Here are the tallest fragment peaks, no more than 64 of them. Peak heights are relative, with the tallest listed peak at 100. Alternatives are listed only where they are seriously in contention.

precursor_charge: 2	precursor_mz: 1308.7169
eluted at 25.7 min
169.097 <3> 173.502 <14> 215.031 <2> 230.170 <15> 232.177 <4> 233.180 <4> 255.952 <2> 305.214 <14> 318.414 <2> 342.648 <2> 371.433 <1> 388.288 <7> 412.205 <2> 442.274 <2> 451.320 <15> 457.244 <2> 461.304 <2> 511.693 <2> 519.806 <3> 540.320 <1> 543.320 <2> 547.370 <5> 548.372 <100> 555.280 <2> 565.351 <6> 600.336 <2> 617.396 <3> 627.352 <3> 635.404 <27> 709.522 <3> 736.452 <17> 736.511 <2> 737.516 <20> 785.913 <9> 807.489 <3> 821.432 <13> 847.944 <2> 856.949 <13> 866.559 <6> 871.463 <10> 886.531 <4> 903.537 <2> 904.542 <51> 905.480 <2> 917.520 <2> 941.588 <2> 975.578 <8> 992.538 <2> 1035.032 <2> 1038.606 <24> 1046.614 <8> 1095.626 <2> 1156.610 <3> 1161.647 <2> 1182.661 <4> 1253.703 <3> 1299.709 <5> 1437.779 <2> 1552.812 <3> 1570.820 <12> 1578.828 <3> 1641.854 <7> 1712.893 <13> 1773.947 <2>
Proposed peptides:
1. (+304.21)-K(+304.21)EGDGSATTDAAPATSPK(+304.21), 0.99
Modified residues: a TMTpro tag on the N-terminus, a TMTpro tag on K1 and a TMTpro tag on K18; Molecular formula: C93[13C]21H189N23[15N]6O39; Calculated mass: 2615.4224 Da; Precursor error: -1.2 ppm; Explained intensity: 79%; Bond coverage: 15 of 17; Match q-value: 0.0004; Species: Rattus norvegicus; Observed mass: 2615.419 Da
Annotated peaks:
169.097 <3> [int(AP)] 173.502 <14> [none] 215.031 <2> [none] 230.170 <15> [none] 232.177 <4> [none] 233.180 <4> [none] 255.952 <2> [none] 305.214 <14> [tag ion] 318.414 <2> [none] 342.648 <2> [none] 371.433 <1> [none] 388.288 <7> [none] 412.205 <2> [none] 442.274 <2> [none] 451.320 <15> [y(1)] 457.244 <2> [none] 461.304 <2> [none] 511.693 <2> [none] 519.806 <3> [none] 540.320 <1> [none] 543.320 <2> [none] 547.370 <5> [none] 548.372 <100> [y(2)] 555.280 <2> [none] 565.351 <6> [none] 600.336 <2> [none] 617.396 <3> [y(3)-H2O] 627.352 <3> [none] 635.404 <27> [y(3)] 709.522 <3> [a(1)] 736.452 <17> [y(4)] 736.511 <2> [none] 737.516 <20> [b(1)] 785.913 <9> [b(10)++] 807.489 <3> [y(5)] 821.432 <13> [b(11)++] 847.944 <2> [b(12)-H2O++] 856.949 <13> [b(12)++] 866.559 <6> [b(2)] 871.463 <10> [none] 886.531 <4> [y(6)-H2O] 903.537 <2> [none] 904.542 <51> [y(6)] 905.480 <2> [b(13)++] 917.520 <2> [none] 941.588 <2> [none] 975.578 <8> [y(7)] 992.538 <2> [none] 1035.032 <2> [b(16)++] 1038.606 <24> [b(4)] 1046.614 <8> [y(8)] 1095.626 <2> [b(5)] 1156.610 <3> [none] 1161.647 <2> [y(9)] 1182.661 <4> [b(6)] 1253.703 <3> [b(7)] 1299.709 <5> [p-H2O++] 1437.779 <2> [b(9)-H2O] 1552.812 <3> [b(10)-H2O] 1570.820 <12> [b(10)] 1578.828 <3> [y(14)] 1641.854 <7> [b(11)] 1712.893 <13> [b(12)] 1773.947 <2> [none]

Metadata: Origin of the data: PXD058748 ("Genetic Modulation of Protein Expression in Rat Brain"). The sample derives from Rattus norvegicus. The sample: material: whole brain. Digestion of the proteins employed trypsin. Mass spectrometer: Orbitrap Fusion. Fragmentation method: HCD.